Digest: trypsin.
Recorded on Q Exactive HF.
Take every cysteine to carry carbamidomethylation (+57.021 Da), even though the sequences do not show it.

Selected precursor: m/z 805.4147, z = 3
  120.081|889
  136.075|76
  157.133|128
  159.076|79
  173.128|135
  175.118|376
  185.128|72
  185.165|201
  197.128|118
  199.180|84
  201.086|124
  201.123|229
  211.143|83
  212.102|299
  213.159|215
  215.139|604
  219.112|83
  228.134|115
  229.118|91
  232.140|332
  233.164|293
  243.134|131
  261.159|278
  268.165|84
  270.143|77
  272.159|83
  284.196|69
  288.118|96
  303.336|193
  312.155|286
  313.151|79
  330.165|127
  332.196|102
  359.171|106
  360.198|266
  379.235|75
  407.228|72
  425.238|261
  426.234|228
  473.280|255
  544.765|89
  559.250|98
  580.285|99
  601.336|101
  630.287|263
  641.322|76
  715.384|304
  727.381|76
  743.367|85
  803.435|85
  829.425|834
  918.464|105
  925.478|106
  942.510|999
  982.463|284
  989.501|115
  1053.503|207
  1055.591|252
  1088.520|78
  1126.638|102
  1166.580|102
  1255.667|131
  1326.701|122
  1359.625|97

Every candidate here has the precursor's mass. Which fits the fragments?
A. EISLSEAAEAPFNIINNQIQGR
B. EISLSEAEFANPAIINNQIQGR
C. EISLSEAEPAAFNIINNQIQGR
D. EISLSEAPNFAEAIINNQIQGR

D. b and y ions matched to peaks: 12 for A, 13 for B, 12 for C and 16 for D.

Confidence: confident
Assignments: 120.081 -> F immonium, 157.133 -> int. AI-CO, 173.128 -> int. IS-CO, 175.118 -> y1, 185.128 -> int. AI, 201.086 -> int. EA, 201.123 -> int. IS, 212.102 -> int. PN, 215.139 -> a2, 219.112 -> int. FA, 228.134 -> int. IN, 232.140 -> y2, 243.134 -> b2, 288.118 -> int. SEA, 312.155 -> b3-H2O, 330.165 -> b3, 359.171 -> int. PNF, 360.198 -> y3, 425.238 -> b4-H2O, 473.280 -> y4, 559.250 -> int. PNFAE, 601.336 -> y5, 630.287 -> int. PNFAEA, 715.384 -> y6, 829.425 -> y7, 925.478 -> y8-NH3, 942.510 -> y8, 1055.591 -> y9, 1088.520 -> b10, 1126.638 -> y10, 1255.667 -> y11, 1326.701 -> y12, 1359.625 -> b13